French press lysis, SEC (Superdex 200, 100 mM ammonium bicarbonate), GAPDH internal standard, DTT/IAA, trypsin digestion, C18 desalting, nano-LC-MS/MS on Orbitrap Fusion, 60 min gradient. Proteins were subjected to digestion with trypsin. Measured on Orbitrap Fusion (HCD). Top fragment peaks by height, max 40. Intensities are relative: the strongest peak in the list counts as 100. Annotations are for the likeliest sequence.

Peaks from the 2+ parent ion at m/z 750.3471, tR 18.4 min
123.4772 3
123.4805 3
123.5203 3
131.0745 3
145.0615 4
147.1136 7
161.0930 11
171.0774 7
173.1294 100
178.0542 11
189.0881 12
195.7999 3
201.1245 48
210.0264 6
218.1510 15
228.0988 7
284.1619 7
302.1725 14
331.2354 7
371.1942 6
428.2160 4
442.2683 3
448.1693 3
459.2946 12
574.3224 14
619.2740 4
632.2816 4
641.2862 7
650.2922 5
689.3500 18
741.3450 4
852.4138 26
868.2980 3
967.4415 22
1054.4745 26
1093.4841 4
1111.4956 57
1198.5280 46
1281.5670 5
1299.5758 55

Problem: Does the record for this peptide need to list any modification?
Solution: Modifications to report: none.

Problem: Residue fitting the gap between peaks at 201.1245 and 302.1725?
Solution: The residue matching the gap of 101.0480 is threonine (T), residue mass 101.0477.

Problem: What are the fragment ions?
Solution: [(145.0615, "int(SG)"), (147.1136, "y1"), (161.0930, "int(TS-28)"), (171.0774, "int(TS-18)"), (173.1294, "a2"), (189.0881, "int(TS)"), (201.1245, "b2"), (218.1510, "y2"), (284.1619, "b3-18"), (302.1725, "b3"), (331.2354, "y3"), (371.1942, "b4-18"), (428.2160, "b5-18"), (442.2683, "y4-17"), (459.2946, "y4"), (574.3224, "y5"), (641.2862, "y12-18(2+)"), (650.2922, "y12(2+)"), (689.3500, "y6"), (741.3450, "precursor-18(2+)"), (852.4138, "y7"), (967.4415, "y8"), (1054.4745, "y9"), (1093.4841, "y10-18"), (1111.4956, "y10"), (1198.5280, "y11"), (1281.5670, "y12-18"), (1299.5758, "y12")]

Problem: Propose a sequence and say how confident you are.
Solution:
* SITSGSDYDDQIAK (confidence 99%)

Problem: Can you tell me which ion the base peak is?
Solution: The ion a2 gives the peak at m/z 173.1294; it corresponds to the first 2 residues (SI), charge 1+, minus CO.

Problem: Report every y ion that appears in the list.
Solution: y1, y2, y3, y4, y5, y6, y7, y8, y9, y10, y11 and y12.